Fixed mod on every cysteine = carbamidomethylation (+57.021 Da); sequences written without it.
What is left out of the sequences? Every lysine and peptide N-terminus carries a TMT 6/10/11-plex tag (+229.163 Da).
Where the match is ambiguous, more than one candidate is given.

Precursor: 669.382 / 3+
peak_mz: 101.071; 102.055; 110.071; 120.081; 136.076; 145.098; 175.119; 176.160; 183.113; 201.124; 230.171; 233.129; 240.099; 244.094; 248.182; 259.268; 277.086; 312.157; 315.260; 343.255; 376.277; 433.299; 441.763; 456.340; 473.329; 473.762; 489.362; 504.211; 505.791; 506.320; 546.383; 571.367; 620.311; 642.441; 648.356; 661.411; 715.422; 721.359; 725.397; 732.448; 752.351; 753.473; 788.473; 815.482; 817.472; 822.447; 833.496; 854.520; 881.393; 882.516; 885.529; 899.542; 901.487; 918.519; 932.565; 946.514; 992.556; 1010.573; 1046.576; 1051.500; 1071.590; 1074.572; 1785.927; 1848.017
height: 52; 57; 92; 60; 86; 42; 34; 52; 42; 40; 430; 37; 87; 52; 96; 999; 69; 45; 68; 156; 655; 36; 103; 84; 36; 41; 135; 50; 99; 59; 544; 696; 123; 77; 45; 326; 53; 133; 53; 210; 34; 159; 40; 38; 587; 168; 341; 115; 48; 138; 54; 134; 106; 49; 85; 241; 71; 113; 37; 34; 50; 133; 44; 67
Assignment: ILDVM(ox)EQVTADGIK
Match probability: 0.99
Mods: oxidation on M5
Chemical formula: C82[13C]8H154N18[15N]2O28S
Calculated monoisotopic mass: 2005.1171 Da
Intensity explained: 62%
Bond coverage: 12 of 13
From protein: Probable tartrate dehydrogenase/decarboxylase (ycsA, P42958)
Protein positions: 317-330
Species: Bacillus subtilis
Measured neutral mass: 2005.124 Da
Order not fixed by the main ion series: V4-M5
Explained peaks: 101.07 -> immonium Q, 102.06 -> immonium E, 183.11 -> int VT-H2O, 201.12 -> int VT, 230.17 -> intact tag, 244.09 -> int ADG, 277.09 -> int M(ox)E, 315.26 -> a1, 343.26 -> b1, 376.28 -> y1, 456.34 -> b2, 489.36 -> y2, 504.21 -> int VM(ox)EQ, 546.38 -> y3, 571.37 -> b3, 661.41 -> y4, 715.42 -> y5-NH3, 732.45 -> y5, 753.47 -> b5-CH4SO, 815.48 -> y6-H2O, 817.47 -> b5, 833.50 -> y6, 882.52 -> b6-CH4SO, 918.52 -> a6, 932.57 -> y7, 946.51 -> b6, 1010.57 -> b7-CH4SO, 1046.58 -> a7, 1074.57 -> b7

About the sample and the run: Species sampled: Bacillus subtilis PY79. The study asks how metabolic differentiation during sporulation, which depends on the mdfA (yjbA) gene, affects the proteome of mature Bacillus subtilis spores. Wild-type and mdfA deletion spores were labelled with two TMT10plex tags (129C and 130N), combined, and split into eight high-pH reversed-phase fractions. Sample conditions: strain: PY79; material: mature spores; extract: high pH reversed-phase peptide fraction; fraction: 3. Digestion protease: trypsin. Instrument = Orbitrap Fusion.